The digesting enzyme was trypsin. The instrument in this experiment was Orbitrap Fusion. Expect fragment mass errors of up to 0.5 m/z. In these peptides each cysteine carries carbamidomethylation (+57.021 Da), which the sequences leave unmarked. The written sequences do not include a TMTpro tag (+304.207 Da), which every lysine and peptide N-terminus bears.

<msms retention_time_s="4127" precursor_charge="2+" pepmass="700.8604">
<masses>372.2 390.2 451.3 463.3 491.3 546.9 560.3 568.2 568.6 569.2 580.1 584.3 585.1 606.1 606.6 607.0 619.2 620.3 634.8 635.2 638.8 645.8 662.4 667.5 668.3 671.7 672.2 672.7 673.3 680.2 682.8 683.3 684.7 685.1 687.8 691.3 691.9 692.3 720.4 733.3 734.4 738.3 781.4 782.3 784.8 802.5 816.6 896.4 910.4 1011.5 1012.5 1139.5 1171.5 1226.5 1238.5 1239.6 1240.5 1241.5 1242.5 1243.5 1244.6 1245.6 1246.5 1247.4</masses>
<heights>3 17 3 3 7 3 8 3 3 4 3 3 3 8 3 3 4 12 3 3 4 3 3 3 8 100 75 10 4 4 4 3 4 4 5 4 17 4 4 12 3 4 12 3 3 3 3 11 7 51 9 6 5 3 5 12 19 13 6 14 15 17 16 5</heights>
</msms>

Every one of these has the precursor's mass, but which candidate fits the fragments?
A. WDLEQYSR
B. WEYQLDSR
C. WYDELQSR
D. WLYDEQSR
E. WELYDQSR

E, namely WELYDQSR. The number of matched b and y ions is 6 for A, 6 for B, 6 for C, 6 for D and 11 for E.

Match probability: 99%
Identified fragments: 372.2 -> y3-H2O, 390.2 -> y3, 463.3 -> a1, 491.3 -> b1, 620.3 -> b2, 668.3 -> y5, 691.9 -> p-H2O^2+, 733.3 -> b3, 734.4 -> b3 isotope, 781.4 -> y6, 782.3 -> y6 isotope, 896.4 -> b4, 910.4 -> y7, 1011.5 -> b5, 1012.5 -> b5 isotope, 1139.5 -> b6, 1226.5 -> b7